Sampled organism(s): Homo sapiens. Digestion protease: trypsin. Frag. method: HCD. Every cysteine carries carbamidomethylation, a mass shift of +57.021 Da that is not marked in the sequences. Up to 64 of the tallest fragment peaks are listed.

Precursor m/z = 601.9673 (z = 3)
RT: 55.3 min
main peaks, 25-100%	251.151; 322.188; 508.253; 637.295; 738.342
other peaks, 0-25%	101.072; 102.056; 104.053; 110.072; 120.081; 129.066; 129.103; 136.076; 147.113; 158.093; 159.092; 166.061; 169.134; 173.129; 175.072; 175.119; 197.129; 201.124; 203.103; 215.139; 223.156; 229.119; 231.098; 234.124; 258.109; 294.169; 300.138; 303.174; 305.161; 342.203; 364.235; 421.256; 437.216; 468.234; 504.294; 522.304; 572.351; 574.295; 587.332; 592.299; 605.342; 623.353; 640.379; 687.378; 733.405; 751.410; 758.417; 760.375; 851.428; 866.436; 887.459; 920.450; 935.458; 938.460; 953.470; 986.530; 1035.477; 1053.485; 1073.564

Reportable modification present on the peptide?
Reportable modification: yes; deamidation on N8.

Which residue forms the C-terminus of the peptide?
Arginine [R].

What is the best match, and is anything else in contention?
LHLGTTQN[+0.9840]SLTEADFR
Confidence: 99%

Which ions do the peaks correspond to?
Imm-Q 101.072, Imm-E 102.056, Imm-H 110.072, Imm-F 120.081, y1-NH3 158.093, int SL-CO 173.129, y1 175.119, int LT-H2O 197.129, int SL 201.124, int TT 203.103, int LT 215.139, a2 223.156, int TE 231.098, b2 251.151, b6-H2O(2+) 303.174, y2-NH3 305.161, y2 322.188, b3 364.235, b4 421.256, y3 437.216, b9-H2O(2+) 468.234, b5-H2O 504.294, y4 508.253, b5 522.304, b6-H2O 605.342, b6 623.353, y5 637.295, b7-H2O 733.405, y6 738.342, b7 751.410, y7 851.428, b8 866.436, y8-H2O 920.450, b9-H2O 935.458, y8 938.460, b9 953.470, y9-H2O 1035.477, y9 1053.485